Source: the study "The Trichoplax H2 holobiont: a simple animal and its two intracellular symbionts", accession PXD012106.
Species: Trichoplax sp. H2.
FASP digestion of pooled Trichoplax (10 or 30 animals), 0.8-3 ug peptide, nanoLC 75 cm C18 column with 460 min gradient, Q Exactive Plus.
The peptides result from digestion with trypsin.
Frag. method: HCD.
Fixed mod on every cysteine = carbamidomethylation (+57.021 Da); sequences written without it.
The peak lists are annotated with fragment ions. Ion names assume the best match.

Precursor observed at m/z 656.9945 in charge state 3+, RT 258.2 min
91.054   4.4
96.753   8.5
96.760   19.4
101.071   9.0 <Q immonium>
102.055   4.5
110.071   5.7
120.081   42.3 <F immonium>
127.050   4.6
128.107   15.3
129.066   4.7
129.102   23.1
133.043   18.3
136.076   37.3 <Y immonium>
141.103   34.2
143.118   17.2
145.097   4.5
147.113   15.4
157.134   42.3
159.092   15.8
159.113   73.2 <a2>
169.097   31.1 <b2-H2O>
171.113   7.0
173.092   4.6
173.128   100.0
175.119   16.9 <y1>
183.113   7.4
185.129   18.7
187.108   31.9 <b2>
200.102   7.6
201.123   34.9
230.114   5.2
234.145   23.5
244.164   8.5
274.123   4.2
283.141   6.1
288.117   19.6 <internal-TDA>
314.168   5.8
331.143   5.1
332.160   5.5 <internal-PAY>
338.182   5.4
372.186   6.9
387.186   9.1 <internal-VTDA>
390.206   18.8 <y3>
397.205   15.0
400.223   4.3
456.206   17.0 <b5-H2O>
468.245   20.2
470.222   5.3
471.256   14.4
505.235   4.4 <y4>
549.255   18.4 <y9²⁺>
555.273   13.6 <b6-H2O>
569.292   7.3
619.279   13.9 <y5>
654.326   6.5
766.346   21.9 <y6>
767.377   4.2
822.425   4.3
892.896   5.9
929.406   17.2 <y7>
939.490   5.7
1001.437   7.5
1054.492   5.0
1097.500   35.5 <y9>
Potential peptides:
* SVTDAVVTVPAYFNDSQR | 90%
Precursor error: +1.4 ppm
Cleavages seen: 8 of 17
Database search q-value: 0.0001
Neutral mass: 1967.962 Da
Residues whose order the peaks leave open: S1-V2, T3-V9, P10-A11, S16-Q17